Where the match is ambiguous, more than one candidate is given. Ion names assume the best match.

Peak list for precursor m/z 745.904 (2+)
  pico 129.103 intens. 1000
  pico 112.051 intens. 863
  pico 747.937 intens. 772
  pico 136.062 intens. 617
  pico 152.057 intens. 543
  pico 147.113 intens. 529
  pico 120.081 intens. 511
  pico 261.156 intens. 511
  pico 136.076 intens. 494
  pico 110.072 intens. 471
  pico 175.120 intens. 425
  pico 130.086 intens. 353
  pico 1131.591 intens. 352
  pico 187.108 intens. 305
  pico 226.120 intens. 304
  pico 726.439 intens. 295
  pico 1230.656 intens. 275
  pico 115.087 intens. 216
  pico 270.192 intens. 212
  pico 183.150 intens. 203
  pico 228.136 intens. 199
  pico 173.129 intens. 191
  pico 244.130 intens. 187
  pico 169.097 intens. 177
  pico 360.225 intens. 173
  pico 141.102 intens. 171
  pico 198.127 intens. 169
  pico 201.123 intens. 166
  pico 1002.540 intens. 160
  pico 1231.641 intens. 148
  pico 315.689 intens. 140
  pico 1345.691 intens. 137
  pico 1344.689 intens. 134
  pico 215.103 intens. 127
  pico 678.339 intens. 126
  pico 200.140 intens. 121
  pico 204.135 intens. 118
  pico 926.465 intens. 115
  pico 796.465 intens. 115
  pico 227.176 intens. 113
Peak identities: 147.113 y1, 261.156 y2, 360.225 y3, 270.192 b2, 1002.540 b8, 1131.591 b9, 1230.656 b10, 1344.689 b11, 129.103 y1-H2O, 130.086 y1-NH3, 244.130 y2-NH3, 120.081 imm F, 136.076 imm Y, 1345.691 b11 M+1
Ranked matches:
1. RLPPYVFEEVNK [99%]
Explained intensity: 41%
Bonds covered: 5 of 11
Protein's organism: Caulobacter vibrioides
Order not fixed by the main ion series: R1-L2, P3-E8

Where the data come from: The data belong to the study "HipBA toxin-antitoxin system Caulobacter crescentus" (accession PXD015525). The analysed material came from Caulobacter vibrioides NA1000. The sample: strain: NA1000; material: cells; genotype: wild type; time: exponential phase; medium: PYE; extract: SCX fraction, IMAC phosphopeptide enrichment. The digesting enzyme was trypsin. These are HCD spectra acquired on Q Exactive.